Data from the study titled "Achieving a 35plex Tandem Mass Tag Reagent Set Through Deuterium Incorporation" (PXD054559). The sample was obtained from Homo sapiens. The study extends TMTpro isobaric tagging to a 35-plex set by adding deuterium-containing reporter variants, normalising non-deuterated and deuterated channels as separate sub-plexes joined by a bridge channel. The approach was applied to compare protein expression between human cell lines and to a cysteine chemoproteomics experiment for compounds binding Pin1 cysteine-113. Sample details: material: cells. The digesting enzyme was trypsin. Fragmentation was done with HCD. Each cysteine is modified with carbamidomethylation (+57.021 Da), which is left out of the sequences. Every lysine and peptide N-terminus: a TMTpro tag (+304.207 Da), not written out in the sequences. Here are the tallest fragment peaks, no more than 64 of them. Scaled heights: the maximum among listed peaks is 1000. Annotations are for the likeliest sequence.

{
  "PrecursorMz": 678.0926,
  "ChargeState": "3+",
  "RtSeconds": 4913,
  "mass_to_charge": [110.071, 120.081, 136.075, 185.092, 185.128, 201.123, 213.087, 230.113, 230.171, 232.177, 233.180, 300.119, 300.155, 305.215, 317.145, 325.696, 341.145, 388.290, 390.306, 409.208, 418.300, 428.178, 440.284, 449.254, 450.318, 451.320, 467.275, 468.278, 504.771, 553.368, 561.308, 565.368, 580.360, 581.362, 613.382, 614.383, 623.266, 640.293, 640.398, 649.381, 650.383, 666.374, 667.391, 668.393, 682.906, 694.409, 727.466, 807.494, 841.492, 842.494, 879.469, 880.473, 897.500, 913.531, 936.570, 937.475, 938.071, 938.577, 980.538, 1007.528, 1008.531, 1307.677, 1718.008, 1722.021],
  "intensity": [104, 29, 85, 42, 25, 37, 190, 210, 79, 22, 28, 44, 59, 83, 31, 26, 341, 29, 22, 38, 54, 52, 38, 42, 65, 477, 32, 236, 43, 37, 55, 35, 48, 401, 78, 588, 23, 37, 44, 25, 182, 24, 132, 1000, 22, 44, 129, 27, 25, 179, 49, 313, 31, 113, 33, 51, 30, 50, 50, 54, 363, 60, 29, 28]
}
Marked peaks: 120.081 is immonium F | 305.215 is cleaved tag | 390.306 is a1 | 418.300 is b1 | 451.320 is y1 | 565.368 is b2 | 694.409 is b3 | 807.494 is b4
Leading candidate: LFEILNDKK
Probability: 0.90
Molecular formula: C76[13C]21H161N15[15N]6O24 | Calculated monoisotopic mass: 2031.2550 Da | Intensity explained: 11% | Bond coverage: 5 of 8 | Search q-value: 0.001 | Organism: Homo sapiens
Likely interfering peptide: YISPDQLADLYK/3 at m/z 678.72, with 581.362 is b2 | 614.383 is y2 | 668.393 is b3 | 727.466 is y3 | 842.494 is y4 | 880.473 is b5 | 913.531 is y5 | 1008.531 is b6 | 1307.677 is b9